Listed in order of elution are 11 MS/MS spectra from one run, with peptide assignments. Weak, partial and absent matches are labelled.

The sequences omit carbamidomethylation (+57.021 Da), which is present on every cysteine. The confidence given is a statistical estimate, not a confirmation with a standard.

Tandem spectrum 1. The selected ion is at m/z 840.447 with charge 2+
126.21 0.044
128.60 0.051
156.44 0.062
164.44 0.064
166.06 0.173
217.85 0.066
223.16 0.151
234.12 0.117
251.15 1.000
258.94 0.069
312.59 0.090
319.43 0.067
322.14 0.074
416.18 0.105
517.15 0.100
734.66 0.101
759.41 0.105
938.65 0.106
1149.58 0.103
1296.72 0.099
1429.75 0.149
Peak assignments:
- a2+, 223.16
- b2+, 251.15
- y13+, 1429.75
Call: HLLGTDDQARDVLAR - 0.50

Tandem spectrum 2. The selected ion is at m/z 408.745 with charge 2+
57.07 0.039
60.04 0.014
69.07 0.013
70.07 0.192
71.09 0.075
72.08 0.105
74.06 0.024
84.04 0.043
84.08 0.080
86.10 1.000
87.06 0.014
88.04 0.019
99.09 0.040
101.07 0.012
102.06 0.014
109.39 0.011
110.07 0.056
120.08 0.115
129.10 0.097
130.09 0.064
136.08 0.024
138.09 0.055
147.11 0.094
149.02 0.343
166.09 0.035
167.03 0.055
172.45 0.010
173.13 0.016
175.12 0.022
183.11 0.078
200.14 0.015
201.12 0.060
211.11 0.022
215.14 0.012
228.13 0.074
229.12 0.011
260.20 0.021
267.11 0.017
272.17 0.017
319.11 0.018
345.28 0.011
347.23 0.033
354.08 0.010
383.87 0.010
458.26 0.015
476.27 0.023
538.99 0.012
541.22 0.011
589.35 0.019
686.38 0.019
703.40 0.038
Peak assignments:
- immonium S, 60.04
- immonium E-H2O, 84.04
- immonium K-NH3, 84.08
- immonium L/I, 86.10
- immonium N, 87.06
- immonium E, 102.06
- y1-H2O+, 129.10
- y1-NH3+, 130.09
- y1+, 147.11
- int. SL-CO, 173.13
- int. SL-H2O, 183.11
- a2+, 200.14
- int. SL, 201.12
- b2-NH3+, 211.11
- b2+, 228.13
- y2+, 260.20
- y3+, 347.23
- y4-H2O+, 458.26
- y4+, 476.27
- y5+, 589.35
- y6-NH3+, 686.38
- y6+, 703.40
Call: LNLESLK - 0.80 / LNLESIK - 0.20

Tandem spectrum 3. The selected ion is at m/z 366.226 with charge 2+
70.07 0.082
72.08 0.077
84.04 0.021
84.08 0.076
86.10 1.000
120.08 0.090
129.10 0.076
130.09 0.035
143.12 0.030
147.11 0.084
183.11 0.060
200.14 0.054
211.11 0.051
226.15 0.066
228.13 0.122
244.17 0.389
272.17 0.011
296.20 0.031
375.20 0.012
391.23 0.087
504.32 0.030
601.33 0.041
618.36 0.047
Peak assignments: no assignments
Call: no confident match

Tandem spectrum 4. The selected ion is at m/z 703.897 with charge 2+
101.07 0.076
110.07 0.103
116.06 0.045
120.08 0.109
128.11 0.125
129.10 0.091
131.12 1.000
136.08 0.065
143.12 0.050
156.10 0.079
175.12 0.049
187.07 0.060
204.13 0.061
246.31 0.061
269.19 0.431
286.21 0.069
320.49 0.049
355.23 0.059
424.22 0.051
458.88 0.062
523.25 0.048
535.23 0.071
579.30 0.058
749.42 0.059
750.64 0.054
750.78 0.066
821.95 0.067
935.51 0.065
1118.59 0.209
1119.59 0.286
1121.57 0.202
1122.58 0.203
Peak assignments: no assignments
Call: none found

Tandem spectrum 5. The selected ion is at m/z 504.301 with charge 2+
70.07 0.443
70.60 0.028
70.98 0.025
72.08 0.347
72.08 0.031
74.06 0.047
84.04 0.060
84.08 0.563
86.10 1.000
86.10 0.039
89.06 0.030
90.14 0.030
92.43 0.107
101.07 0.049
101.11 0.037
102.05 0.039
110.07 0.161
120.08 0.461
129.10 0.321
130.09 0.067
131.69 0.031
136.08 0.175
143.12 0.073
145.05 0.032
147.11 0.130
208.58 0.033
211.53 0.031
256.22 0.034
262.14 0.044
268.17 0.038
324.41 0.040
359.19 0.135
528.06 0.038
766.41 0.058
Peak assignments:
- immonium P, 70.07
- immonium K-NH3, 84.08
- immonium L/I, 86.10
- a1+, 101.11
- immonium F, 120.08
- y1-H2O+, 129.10
- y1-NH3+, 130.09
- y1+, 147.11
- y2+, 262.14
- y3+, 359.19
- y6+, 766.41
Call: KIFFLPDK - 0.50

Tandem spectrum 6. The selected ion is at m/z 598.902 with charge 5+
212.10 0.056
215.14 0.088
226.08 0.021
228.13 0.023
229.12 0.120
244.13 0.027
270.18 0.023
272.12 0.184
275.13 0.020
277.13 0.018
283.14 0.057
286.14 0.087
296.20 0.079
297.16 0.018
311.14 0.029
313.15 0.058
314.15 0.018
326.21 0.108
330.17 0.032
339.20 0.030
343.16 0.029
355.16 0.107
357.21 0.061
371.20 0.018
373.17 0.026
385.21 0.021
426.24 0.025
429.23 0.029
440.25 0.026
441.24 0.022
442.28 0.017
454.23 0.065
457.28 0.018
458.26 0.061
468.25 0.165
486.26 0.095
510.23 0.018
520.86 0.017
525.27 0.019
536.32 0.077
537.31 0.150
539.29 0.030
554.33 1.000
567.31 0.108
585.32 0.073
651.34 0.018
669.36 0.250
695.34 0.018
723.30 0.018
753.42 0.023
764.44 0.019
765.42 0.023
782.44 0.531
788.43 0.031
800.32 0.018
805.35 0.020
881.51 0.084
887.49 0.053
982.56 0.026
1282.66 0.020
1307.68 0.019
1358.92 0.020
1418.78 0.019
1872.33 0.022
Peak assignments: no assignments
Call: not identified

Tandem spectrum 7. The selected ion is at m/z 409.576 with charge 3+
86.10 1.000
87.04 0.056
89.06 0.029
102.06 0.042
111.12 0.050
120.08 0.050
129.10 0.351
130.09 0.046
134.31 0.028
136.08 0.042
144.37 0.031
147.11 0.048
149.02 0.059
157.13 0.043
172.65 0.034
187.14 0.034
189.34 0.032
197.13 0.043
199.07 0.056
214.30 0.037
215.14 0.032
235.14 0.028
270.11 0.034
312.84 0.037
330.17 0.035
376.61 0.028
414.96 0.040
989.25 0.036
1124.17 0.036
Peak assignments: no assignments
Call: not identified

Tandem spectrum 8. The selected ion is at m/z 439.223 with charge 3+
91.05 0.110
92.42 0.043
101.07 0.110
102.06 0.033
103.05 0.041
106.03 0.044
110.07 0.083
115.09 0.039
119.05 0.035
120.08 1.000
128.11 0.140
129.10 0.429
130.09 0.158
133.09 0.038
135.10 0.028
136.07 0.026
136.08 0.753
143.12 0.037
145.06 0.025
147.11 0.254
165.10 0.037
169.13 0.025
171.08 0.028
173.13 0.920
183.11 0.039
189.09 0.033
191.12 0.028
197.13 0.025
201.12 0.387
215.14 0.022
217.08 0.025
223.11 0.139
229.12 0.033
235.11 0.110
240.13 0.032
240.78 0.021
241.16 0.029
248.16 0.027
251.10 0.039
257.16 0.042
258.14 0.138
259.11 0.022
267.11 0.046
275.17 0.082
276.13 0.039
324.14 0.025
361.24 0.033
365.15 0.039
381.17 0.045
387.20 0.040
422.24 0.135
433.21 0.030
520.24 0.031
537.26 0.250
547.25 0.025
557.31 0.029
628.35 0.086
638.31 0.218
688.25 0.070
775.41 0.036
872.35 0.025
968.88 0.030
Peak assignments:
- immonium Q, 101.07
- immonium F, 120.08
- y1-H2O+, 129.10
- y1-NH3+, 130.09
- immonium Y, 136.08
- y1+, 147.11
- a2+, 173.13
- b2-H2O+, 183.11
- int. TD-CO, 189.09
- int. LT-H2O, 197.13
- b2+, 201.12
- int. LT, 215.14
- int. TD, 217.08
- int. YS-CO, 223.11
- int. YS, 251.10
- y2-H2O+, 257.16
- y2-NH3+, 258.14
- y2+, 275.17
- int. FQ, 276.13
- int. YSN, 365.15
- y3+, 422.24
- b4-H2O+, 433.21
- y4-NH3+, 520.24
- y4+, 537.26
- b5-H2O+, 547.25
- y5+, 638.31
Call: SIYSNLTDFQK - 0.99
Modified residues: none | Calculated monoisotopic mass: 1314.6456 Da | Bonds covered: 6 of 10 | Species: Helicobacter pylori

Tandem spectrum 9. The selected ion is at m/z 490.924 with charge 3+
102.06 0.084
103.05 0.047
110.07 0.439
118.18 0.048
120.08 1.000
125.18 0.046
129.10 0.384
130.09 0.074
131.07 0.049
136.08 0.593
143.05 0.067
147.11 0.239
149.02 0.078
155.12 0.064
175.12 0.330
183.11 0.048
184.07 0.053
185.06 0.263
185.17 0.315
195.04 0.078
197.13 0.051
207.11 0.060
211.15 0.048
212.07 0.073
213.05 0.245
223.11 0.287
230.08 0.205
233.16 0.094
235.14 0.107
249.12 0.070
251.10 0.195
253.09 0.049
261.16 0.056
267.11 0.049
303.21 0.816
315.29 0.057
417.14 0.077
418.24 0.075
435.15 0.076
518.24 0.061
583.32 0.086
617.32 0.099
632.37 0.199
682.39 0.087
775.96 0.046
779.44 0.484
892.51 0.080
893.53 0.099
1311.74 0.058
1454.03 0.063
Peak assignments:
- immonium F, 120.08
- immonium Y, 136.08
- y1+, 175.12
- b2-H2O+, 212.07
- b2-NH3+, 213.05
- int. SY-CO, 223.11
- b2+, 230.08
- int. IF-CO, 233.16
- int. FT, 249.12
- int. SY, 251.10
- int. IF, 261.16
- y2+, 303.21
- y3+, 418.24
- y5+, 632.37
- y6+, 779.44
- y7+, 892.51
Call: DNSYVIFTIDKR - 0.50 / DNSYVIFTLDKR - 0.50

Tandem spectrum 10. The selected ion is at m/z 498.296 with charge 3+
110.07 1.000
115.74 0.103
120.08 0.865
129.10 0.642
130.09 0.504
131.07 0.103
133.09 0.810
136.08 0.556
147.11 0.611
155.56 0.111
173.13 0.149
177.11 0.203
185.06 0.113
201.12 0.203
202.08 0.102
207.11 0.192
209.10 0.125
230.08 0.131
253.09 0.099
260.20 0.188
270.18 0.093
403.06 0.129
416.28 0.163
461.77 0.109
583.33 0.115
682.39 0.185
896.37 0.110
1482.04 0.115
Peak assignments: no assignments
Call: no peptide assigned

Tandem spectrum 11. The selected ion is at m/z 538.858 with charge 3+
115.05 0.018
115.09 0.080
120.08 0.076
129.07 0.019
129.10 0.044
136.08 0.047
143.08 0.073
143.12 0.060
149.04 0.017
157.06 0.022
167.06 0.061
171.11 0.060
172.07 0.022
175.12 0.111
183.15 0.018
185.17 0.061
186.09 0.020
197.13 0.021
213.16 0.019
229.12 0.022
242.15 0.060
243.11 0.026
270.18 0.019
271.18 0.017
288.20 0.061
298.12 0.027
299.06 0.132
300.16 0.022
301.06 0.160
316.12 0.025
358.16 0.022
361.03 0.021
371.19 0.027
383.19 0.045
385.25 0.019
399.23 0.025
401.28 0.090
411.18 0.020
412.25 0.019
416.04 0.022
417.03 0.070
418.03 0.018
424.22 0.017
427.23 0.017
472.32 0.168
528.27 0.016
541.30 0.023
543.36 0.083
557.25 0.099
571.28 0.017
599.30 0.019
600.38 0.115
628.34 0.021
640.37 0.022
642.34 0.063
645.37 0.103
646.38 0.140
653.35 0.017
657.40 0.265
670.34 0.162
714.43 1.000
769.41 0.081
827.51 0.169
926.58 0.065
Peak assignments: no assignments
Call: no reliable match

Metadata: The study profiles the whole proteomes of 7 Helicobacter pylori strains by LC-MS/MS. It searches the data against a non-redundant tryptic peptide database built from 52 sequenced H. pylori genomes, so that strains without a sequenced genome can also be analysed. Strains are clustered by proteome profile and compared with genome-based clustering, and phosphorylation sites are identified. Sample conditions: organism: Helicobacter pylori. Protein cleavage by trypsin.